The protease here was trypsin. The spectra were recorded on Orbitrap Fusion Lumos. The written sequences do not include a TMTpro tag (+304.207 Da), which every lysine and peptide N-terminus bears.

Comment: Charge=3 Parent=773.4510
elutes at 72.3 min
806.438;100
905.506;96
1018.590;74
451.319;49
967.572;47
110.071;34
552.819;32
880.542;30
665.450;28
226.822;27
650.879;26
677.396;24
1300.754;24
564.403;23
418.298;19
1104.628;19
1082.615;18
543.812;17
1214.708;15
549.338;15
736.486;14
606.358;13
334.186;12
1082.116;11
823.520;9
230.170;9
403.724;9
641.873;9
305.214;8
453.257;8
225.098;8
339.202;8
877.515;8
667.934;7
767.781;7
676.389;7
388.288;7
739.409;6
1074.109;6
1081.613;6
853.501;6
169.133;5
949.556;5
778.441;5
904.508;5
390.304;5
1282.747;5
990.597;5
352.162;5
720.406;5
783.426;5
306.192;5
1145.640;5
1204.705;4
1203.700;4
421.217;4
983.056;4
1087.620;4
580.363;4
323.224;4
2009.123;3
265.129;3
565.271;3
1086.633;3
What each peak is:
imm H	110.071
internal HS	225.098
whole tag	305.214
internal PVH	334.186
a1	390.304
b1	418.298
internal PVHS	421.217
y1	451.319
y8-H2O 2+	543.812
b2	549.338
y8 2+	552.819
y2	564.403
internal PVHSGS	565.271
b3	606.358
y10-H2O 2+	641.873
y10 2+	650.879
y3	665.450
b10 2+	676.389
b4	677.396
y4	736.486
b12-H2O 2+	739.409
parent-NH3 3+	767.781
a5	778.441
b5	806.438
y5	823.520
a6	877.515
y6	880.542
b6	905.506
y7-H2O	949.556
y7	967.572
a7	990.597
b7	1018.590
y8	1104.628
y9	1203.700
y9 iso1	1204.705
b9	1214.708
y10-H2O	1282.747
y10	1300.754
ID: LMGAEVIPVHSGSATLK
Confidence: 0.99
Other possibilities: none close
Modifications: only the fixed ones
Formula: C91[13C]14H178N22[15N]4O29S
Calculated monoisotopic mass: 2317.3325 Da
Precursor error: -0.6 ppm
Explained intensity: 82%
Bond coverage: 16 of 16
Stretches of unproven order: none